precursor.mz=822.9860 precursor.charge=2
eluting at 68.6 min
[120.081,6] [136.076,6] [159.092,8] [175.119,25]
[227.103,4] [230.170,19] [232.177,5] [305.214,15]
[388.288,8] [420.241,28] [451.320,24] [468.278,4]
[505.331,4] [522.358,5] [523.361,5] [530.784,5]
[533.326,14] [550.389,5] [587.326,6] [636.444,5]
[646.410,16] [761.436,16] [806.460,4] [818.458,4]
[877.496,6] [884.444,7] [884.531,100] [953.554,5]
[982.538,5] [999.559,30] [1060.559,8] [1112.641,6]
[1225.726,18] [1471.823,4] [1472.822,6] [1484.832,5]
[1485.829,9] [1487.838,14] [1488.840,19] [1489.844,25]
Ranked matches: {"[+304.2071]-DLLN[+0.9840]GQNIVVVR": 0.99}
Formula: C66[13C]7H126N18[15N]2O22
Backbone bonds with an ion: 7 of 11
Measured neutral mass: 1643.957 Da
Order not fixed by the main ion series: Q6-N7, I8-V11
Fragment assignments: 884.531 y8 | 999.559 y9 | 420.241 b1 | 175.119 y1 | 1225.726 y11 | 646.410 b3 | 761.436 b4 | 305.214 cleaved tag | 533.326 b2 | 1060.559 b7 | 1112.641 y10 | 982.538 y9-NH3 | 505.331 a2 | 818.458 b5

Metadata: The sample originates from Arabidopsis thaliana. Sample details: material: seedlings; medium: MS solid medium. Peptides were produced with trypsin as the protease. Fragment spectra were generated by HCD and measured on Q Exactive HF.